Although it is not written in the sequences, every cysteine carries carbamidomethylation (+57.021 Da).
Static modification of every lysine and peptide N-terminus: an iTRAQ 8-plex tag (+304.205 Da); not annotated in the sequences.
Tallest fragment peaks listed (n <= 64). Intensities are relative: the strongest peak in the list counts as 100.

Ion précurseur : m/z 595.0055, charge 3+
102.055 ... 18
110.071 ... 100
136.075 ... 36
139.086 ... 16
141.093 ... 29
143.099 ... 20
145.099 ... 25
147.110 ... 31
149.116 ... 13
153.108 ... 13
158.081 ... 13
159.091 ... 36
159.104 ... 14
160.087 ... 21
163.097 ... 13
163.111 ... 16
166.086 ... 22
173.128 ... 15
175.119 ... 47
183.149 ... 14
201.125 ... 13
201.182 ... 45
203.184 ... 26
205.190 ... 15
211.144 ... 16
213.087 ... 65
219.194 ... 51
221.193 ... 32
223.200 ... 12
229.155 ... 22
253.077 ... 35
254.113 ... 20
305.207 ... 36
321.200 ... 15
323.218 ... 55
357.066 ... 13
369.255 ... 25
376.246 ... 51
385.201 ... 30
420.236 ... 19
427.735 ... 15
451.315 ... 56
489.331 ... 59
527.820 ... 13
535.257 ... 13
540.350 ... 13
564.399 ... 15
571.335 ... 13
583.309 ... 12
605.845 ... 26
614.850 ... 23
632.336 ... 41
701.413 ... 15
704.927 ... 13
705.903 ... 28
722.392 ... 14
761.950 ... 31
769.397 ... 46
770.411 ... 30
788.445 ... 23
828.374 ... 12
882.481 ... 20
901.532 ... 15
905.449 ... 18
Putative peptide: ALPDSIIHN(deam)ITQR
Chance of being right: 65%
Other possibilities: ALPDSIIHNITQ(deam)R (confidence 35%)
These differ only in where the modification sits.
Protein match: LIM zinc-binding domain-containing protein (C7M84_021235, A0A3R7MKE3)
Protein positions: 1298-1310
Observed mass: 1781.995 Da
Fragment ions, taking the likeliest candidate: 110.071: imm(H) | 175.119: y(1) | 376.246: b(1) | 385.201: y(6)++ | 489.331: b(2) | 632.336: y(5) | 701.413: b(4) | 769.397: y(6) | 788.445: b(5) | 882.481: y(7) | 901.532: b(6)

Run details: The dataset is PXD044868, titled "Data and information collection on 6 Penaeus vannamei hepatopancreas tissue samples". Source species: Penaeus vannamei. Shrimp (Penaeus vannamei) were injected with dsRNA against interferon regulatory factor (PvIRF) or control EGFP dsRNA, then infected with white spot syndrome virus 12 h later. Hepatopancreas was collected 12 h after infection, pooled into three subgroups per group, and profiled by iTRAQ quantitative proteomics. Experimental condition: material: hepatopancreas; treatment: white spot syndrome virus infection; time: 12 h post infection. Proteins were subjected to digestion with trypsin. Tandem mass spectra were obtained on Q Exactive HF.